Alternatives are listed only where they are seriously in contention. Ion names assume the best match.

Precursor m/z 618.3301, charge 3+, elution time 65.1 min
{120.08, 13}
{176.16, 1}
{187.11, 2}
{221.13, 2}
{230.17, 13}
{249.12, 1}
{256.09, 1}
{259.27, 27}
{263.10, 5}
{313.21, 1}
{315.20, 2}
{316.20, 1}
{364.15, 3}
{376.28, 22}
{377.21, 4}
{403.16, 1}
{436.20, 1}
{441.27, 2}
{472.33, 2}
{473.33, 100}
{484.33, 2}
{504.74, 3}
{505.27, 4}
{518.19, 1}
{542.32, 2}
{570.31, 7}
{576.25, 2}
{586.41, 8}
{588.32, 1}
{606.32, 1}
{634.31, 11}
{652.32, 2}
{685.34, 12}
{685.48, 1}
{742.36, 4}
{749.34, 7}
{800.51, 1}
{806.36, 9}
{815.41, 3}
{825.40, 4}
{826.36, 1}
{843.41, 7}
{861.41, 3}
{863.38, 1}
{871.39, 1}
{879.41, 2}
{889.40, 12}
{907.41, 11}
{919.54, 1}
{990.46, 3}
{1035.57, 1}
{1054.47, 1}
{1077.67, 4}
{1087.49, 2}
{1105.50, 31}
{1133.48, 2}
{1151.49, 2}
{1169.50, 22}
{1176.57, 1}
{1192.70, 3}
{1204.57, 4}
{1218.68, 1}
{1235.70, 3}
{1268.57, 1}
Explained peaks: 376.28 = y1, 473.33 = y2, 586.41 = y3, 685.48 = y4, 800.51 = y5, 377.21 = b1, 505.27 = b2, 634.31 = b3, 441.27 = b2-64, 570.31 = b3-64, 889.40 = b6-17, 1151.49 = b8-17, 606.32 = a3, 221.13 = internal TF-28, 249.12 = internal TF, 263.10 = internal FD, 364.15 = internal TFD, 120.08 = F immonium, 230.17 = intact tag
Match: [+229.1629]-M[+15.9949]QENGTFDVLPK[+229.1629]
Probability: 90%
Alternative assignments: -
Modified residues: a TMT 6/10/11-plex tag on the N-terminus, oxidation on M1 and a TMT 6/10/11-plex tag on K12; Monoisotopic mass: 1851.9806 Da; Error: -6.6 ppm; Explained intensity: 52%; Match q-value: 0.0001; From protein: Small ribosomal subunit protein uS2 (rpsB, P21464); Neutral mass: 1851.968 Da; Order taken from the database: N4-F7

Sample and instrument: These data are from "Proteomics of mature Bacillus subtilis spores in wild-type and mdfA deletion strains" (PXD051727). The sample was taken from Bacillus subtilis PY79. Experimental condition: strain: PY79; material: mature spores; extract: high pH reversed-phase peptide fraction; fraction: 3. enzyme=trypsin. Run on Orbitrap Fusion.